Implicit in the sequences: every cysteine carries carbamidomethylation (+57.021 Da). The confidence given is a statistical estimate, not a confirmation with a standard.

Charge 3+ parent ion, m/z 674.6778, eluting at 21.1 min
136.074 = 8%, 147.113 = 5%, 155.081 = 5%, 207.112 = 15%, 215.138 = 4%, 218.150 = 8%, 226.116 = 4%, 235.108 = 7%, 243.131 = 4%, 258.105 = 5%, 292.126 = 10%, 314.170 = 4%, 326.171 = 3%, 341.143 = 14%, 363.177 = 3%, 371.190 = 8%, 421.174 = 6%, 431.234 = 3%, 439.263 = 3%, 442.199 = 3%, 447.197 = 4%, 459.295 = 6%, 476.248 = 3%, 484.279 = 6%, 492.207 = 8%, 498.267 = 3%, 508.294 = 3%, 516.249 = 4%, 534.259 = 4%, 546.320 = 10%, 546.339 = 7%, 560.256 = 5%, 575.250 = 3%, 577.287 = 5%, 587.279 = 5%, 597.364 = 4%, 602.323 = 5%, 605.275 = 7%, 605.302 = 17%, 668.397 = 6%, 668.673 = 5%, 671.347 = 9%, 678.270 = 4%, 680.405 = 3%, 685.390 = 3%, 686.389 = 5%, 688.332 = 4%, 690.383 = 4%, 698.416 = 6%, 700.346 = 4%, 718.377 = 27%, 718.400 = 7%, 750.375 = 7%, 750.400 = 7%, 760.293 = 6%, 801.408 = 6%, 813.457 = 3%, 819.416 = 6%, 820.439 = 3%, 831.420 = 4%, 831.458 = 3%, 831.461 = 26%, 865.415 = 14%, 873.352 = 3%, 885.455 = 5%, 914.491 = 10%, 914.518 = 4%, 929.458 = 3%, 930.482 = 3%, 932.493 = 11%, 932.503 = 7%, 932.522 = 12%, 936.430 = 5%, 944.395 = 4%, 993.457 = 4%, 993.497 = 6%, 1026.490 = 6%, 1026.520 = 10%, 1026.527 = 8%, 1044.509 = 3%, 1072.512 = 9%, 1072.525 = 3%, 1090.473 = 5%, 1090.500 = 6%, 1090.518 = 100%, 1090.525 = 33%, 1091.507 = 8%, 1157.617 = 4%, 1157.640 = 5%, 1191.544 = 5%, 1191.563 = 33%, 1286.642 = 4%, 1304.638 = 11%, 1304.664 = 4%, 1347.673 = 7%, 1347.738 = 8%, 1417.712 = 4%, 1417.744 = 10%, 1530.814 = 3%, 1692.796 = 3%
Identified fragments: y1 +K (147.11), y2 +A (218.15), y5 +GAI (459.30), y6 +S (546.32), y8 +GM(ox) (750.38), y9 +D (865.42), y10 +A (936.43), y11 +G (993.46), y12 +P (1090.52), y13 +T (1191.56), y14 +L (1304.66), y15 +I (1417.74), y16 +L (1530.81), b2 +AY (235.11), b3 +G (292.13), b5 +AE (492.21), b6 +L (605.30), b7 +I (718.38), b8 +L (831.46), b9 +T (932.50), b12 +PGA (1157.62), y9-CH4SO (801.41), y12-CH4SO (1026.52), y12-H2O (1072.51), y14-H2O (1286.64), y19-H2O²⁺ (885.46), b6-H2O (587.28), b8-H2O (813.46), b9-H2O (914.49), a2 (207.11), a7 (690.38), precursor-H2O³⁺ (668.67), PG internal (155.08), LT internal (215.14), PGA internal (226.12), AEL internal (314.17), PGAD internal (341.14), GAEL internal (371.19), YGAE internal (421.17), immonium Y (136.07)
Shortlist:
1) AYGAELILTPGADGM(ox)SGAIAK (very high, 99%)
PTMs: oxidation on M15
Monoisotopic mass: 2021.0139 Da
Precursor error: -1.2 ppm
Explained intensity: 57%
Backbone bonds with an ion: 15 of 20

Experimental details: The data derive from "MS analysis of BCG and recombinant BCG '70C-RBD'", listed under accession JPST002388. Recorded for this sample: organism: Mycobacterium bovis BCG; medium: Sauton medium; extract: SDS-PAGE gel band, in-gel trypsin digest. The digestion used trypsin. Acquired on TripleTOF 5600.